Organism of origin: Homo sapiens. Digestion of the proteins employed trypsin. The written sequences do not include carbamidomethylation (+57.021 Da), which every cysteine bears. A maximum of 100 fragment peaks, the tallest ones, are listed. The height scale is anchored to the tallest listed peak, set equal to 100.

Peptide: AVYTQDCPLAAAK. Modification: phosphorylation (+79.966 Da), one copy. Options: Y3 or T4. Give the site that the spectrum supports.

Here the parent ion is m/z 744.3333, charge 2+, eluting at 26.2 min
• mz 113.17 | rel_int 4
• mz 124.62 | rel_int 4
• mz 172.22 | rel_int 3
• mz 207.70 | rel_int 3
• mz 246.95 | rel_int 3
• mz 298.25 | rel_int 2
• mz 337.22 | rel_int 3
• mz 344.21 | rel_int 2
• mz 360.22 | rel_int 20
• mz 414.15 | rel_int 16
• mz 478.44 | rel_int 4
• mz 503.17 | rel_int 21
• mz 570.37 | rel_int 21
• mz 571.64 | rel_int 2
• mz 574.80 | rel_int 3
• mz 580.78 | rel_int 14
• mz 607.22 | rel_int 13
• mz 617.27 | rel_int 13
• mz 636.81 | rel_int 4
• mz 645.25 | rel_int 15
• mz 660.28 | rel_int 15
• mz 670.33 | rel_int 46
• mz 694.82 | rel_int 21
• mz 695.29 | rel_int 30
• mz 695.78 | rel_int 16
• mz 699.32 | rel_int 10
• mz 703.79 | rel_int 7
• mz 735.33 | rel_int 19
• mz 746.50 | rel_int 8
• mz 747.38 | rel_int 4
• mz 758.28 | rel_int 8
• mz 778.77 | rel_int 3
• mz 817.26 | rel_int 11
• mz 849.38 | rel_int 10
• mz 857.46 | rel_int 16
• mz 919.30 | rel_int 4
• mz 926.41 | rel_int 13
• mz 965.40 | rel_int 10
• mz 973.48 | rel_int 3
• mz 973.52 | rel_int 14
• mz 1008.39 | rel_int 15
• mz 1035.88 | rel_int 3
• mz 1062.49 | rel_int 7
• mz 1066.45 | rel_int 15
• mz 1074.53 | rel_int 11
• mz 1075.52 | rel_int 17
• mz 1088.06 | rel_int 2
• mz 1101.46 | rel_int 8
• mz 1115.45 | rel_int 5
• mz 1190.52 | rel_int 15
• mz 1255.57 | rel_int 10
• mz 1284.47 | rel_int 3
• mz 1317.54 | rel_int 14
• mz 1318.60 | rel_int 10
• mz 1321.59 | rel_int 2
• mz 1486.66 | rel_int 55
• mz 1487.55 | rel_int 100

The evidence from b3 at 414.15 and y10 at 1074.53 fits Y3 and not T4. site: Y3 | peptide: AVY[Phospho]TQDCPLAAAK.

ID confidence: very strong, 99%
Fragment ions: 360.22 y4 | 414.15 b3 | 570.37 y6 | 735.33 p-H2O++ | 758.28 b6 | 973.48 y9 | 1074.53 y10 | 1317.54 y11